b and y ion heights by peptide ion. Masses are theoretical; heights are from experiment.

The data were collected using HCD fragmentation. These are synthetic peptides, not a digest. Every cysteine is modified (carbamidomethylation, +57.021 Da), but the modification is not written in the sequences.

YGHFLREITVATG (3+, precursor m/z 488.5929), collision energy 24
177.087 51 y2
221.092 3 b2
248.124 3 y3
358.151 7 b3
448.240 13 y5
452.227 4 b7++
480.280 2 y9++
505.219 2 b4
508.769 12 b8++
559.293 63 b9++
608.827 57 b10++
622.343 2 y11++
644.346 100 b11++
694.870 10 b12++
1016.531 3 b8
1117.579 7 b9
1216.647 3 b10

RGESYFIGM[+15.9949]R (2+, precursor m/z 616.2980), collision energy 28
175.119 89 y1
343.172 55 b3
379.176 14 y3
430.204 12 b4
455.725 14 b8++
593.268 26 b5
740.336 57 b6
802.392 12 y6
853.420 100 b7
889.424 35 y7
910.442 45 b8
1057.477 38 b9
1075.488 51 y9

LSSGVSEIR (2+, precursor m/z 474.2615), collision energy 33
175.119 22 y1
201.123 19 b2
288.203 14 y2
302.177 1 y5++
345.177 1 b4
374.203 1 y7++
417.246 7 y3
417.719 1 y8++
444.245 1 b5
504.278 66 y4
603.346 15 y5
660.367 42 y6
747.400 100 y7
834.432 71 y8

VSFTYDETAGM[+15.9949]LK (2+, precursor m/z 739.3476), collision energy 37
147.113 30 y1
187.108 78 b2
260.197 45 y2
334.176 8 b3
407.232 32 y3
435.224 15 b4
464.254 86 y4
535.291 62 y5
636.339 62 y6
765.381 51 y7
880.408 100 y8
1043.471 68 y9
1144.519 38 y10
1291.588 6 y11
1378.620 5 y12

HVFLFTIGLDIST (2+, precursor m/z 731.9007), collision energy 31
120.066 13 y1
207.098 44 y2
237.135 30 b2
384.203 21 b3
429.747 8 b7++
458.258 22 b8++
497.287 30 b4
548.293 4 y5
605.314 4 y6
644.355 41 b5
672.372 2 b12++
745.403 54 b6
858.487 37 b7
915.509 55 b8
1028.593 15 b9
1143.620 100 b10
1256.704 13 b11

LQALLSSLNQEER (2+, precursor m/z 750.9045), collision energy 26
175.119 12 y1
242.150 45 b2
304.162 5 y2
313.187 59 b3
426.271 39 b4
433.204 5 y3
538.273 4 y9++
539.355 15 b5
675.306 20 y5
694.362 8 y12++
788.390 11 y6
826.503 4 b8
875.422 31 y7
962.454 100 y8
1075.538 60 y9
1188.622 35 y10
1259.659 64 y11

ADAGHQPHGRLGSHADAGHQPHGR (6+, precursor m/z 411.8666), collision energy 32
175.119 8 y1
185.103 6 y3++
187.071 9 b2
232.140 13 y2
233.630 17 y4++
349.169 2 y10+++
366.188 7 y6++
369.199 21 y3
394.699 6 y7++
430.218 13 y8++
452.189 2 b5
466.252 100 y4
474.564 7 b14+++
487.731 8 y9++
498.243 2 b15+++
523.250 10 y10++
580.247 4 b6
594.311 14 y5
597.295 3 y17+++
599.297 3 b12++
629.646 4 y18+++
711.343 5 b14++
731.370 2 y6
788.391 4 y7
859.428 3 y8
974.455 2 y9

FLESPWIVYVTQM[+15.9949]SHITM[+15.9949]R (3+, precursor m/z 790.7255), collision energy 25
175.119 5 y1
261.160 57 b2
390.202 20 b3
423.202 5 y3
477.234 14 b4
618.297 4 y10++
699.829 12 y11++
749.363 23 y12++
805.905 13 y13++
898.945 10 y14++
907.412 3 y7
947.471 86 y15++
990.987 49 y16++
1055.508 100 y17++
1112.050 11 y18++

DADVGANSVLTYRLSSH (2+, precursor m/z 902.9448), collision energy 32
156.077 48 y1
187.071 22 b2
243.109 20 y2
302.098 100 b3
401.167 10 b4
443.225 6 y4
458.188 14 b5
529.225 13 b6
581.814 2 y10++
599.326 15 y5
638.836 7 y11++
643.268 3 b7
674.354 5 y12++
702.865 14 y13++
730.300 9 b8
752.399 13 y14++
762.389 17 y6
809.913 5 y15++
829.369 2 b9
845.431 7 y16++
863.437 45 y7
976.521 64 y8
1075.589 22 y9
1162.621 26 y10
1276.664 24 y11
1347.702 8 y12
1362.665 2 b13
1404.723 27 y13

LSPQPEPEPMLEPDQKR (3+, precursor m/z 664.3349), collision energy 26
175.119 1 y1
201.123 3 b2
322.180 5 y5++
386.701 1 y6++
426.235 3 b4
431.272 2 y3
443.243 2 y7++
546.299 1 y4
557.290 9 y9++
643.352 12 y5
652.330 1 b6
670.337 25 y11++
734.859 1 y12++
772.395 5 y6
783.385 100 y13++
847.414 2 y14++
878.425 1 b8
885.479 4 y7
895.941 9 y15++
939.457 1 y16++
1016.519 1 y8
1106.519 1 b10
1113.572 4 y9
1339.667 2 y11